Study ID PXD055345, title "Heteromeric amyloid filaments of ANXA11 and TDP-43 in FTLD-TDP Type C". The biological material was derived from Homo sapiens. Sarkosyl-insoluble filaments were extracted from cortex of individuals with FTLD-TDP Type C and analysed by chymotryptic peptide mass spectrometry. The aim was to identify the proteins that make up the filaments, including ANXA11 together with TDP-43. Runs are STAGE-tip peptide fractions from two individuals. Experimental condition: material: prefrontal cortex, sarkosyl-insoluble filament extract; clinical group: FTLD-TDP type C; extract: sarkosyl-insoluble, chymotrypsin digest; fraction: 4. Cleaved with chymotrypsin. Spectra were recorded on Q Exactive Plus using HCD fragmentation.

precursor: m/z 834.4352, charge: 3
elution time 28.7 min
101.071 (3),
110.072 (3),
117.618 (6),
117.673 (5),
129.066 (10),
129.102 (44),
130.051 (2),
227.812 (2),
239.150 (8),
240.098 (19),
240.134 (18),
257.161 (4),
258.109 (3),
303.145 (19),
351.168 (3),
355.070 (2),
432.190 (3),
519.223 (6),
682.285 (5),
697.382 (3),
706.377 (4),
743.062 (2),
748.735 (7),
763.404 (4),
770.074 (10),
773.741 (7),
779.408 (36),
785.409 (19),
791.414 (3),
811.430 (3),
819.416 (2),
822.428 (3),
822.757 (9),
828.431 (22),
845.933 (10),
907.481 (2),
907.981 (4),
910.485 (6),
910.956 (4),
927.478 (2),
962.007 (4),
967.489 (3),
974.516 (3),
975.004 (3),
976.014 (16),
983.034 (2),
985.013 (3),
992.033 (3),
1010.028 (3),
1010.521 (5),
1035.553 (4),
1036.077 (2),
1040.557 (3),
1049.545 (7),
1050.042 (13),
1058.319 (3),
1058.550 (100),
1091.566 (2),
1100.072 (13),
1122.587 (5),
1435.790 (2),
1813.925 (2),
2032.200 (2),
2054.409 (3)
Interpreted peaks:
m/z 101.071: immonium Q
m/z 110.072: immonium H
m/z 130.051: b1
m/z 240.098: b2-H2O
m/z 257.161: int(QK)
m/z 258.109: b2
m/z 303.145: y2
m/z 432.190: y3
m/z 519.223: y4
m/z 682.285: y5
m/z 748.735: y19(3+)
m/z 811.430: b7
m/z 828.431: parent-H2O(3+)
m/z 845.933: y14(2+)
m/z 974.516: y16(2+)
m/z 983.034: b17-H2O(2+)
m/z 992.033: b17(2+)
m/z 1010.028: y17(2+)
m/z 1010.521: y17(2+) 13C
m/z 1035.553: b18(2+)
m/z 1049.545: y18-H2O(2+)
m/z 1050.042: y18-NH3(2+)
m/z 1058.550: y18(2+)
m/z 1091.566: b19-NH3(2+)
m/z 1100.072: b19(2+)
m/z 1122.587: y19(2+)
Peptide call: (+42.01)-SQKPAKEGPRLSKNQKYSEHF
Confidence: 0.99
Modified residues: acetylation on the N-terminus; Theoretical neutral mass: 2500.2823 Da; Explained intensity: 50%; Backbone bonds with an ion: 10 of 20; Protein: Myelin-associated oligodendrocyte basic protein (MOBP, Q13875); Measured neutral mass: 2500.284 Da